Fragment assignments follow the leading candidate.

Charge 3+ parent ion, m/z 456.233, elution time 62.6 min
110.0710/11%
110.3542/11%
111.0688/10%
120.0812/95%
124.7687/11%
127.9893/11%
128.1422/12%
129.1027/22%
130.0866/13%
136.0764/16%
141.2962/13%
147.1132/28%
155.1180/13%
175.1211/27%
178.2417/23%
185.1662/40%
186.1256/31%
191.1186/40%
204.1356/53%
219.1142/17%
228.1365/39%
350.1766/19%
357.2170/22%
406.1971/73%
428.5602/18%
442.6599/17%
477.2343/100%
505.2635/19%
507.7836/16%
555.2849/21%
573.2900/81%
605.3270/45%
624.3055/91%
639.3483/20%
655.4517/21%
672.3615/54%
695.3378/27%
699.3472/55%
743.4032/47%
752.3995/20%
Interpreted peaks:
- 147.1132: y1
- 204.1356: y2
- 406.1971: y4
- 477.2343: y5
- 624.3055: y6
- 695.3378: y7
- 555.2849: y11²⁺
- 357.2170: b3
- 573.2900: b5
- 672.3615: b6
- 743.4032: b7
- 129.1027: y1-H2O
- 130.0866: y1-NH3
- 186.1256: y2-H2O
- 191.1186: int(AF-CO)
- 219.1142: int(AF)
- 120.0812: imm. F
Best match: KEVTDVAFASDGK
ID confidence: 99%
Mods: none; Monoisotopic mass: 1365.6776 Da; Bond coverage: 9 of 12; Organism: Caenorhabditis elegans; Order taken from the database: K1-E2, T4-D5, S10-D11

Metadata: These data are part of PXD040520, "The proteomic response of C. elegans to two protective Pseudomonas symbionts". Sampled organism(s): Caenorhabditis elegans. The sample: material: whole body; genotype: wild type; treatment: Pseudomonas lurida MYb11; time: 12 h post L4 (young adult); medium: peptone-free medium plates. Peptides were produced with trypsin as the protease. Which instrument and fragmentation? Orbitrap Fusion Lumos and HCD.